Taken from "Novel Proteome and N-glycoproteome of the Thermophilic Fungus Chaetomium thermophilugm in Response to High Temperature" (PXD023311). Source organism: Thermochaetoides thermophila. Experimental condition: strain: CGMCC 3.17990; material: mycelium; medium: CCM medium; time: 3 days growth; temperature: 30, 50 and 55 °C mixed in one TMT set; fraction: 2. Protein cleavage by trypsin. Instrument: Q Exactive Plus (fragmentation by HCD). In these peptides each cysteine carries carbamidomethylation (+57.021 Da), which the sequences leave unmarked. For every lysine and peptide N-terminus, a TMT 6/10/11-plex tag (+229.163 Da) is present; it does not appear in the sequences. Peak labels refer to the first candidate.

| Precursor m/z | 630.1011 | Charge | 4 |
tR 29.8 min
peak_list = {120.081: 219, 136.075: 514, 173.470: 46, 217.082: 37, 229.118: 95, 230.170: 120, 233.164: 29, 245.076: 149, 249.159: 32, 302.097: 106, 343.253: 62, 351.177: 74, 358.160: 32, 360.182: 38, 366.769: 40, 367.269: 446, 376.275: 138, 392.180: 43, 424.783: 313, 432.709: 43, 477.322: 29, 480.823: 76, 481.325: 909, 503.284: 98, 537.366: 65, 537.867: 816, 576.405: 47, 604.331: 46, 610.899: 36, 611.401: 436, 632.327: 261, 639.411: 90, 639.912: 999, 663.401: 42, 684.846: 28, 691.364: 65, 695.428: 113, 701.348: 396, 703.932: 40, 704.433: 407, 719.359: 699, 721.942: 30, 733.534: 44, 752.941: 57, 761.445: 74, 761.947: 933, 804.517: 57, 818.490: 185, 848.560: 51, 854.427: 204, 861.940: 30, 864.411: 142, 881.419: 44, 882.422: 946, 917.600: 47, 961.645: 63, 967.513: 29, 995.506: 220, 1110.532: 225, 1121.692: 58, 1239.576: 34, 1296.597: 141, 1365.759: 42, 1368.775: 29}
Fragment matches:
mz,ion
120.081,imm(F)
136.075,imm(Y)
217.082,ES internal
229.118,LD internal
230.170,intact tag
245.076,DE internal
302.097,DEG internal
343.253,b1
358.160,LDE internal
367.269,y2++
376.275,y1
392.180,YLD internal
424.783,y3++
481.325,y4++
503.284,b2
537.867,y5++
604.331,a3
611.401,y6++
632.327,b3
639.912,y7++
691.364,a4
695.428,y8-H2O++
701.348,b4-H2O
704.433,y8++
719.359,b4
733.534,y2
752.941,y9-H2O++
761.947,y9++
818.490,y10++
848.560,y3
854.427,a5
864.411,b5-H2O
882.422,b5
961.645,y4
967.513,a6
995.506,b6
1110.532,b7
1239.576,b8
1296.597,b9
Peptide call: LCESYLDEGFILDKK
Assignment confidence: high
Modifications: only the fixed ones
Precursor error: -2.1 ppm
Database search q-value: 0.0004
Protein's organism: Chaetomium thermophilum
Neutral mass: 2516.375 Da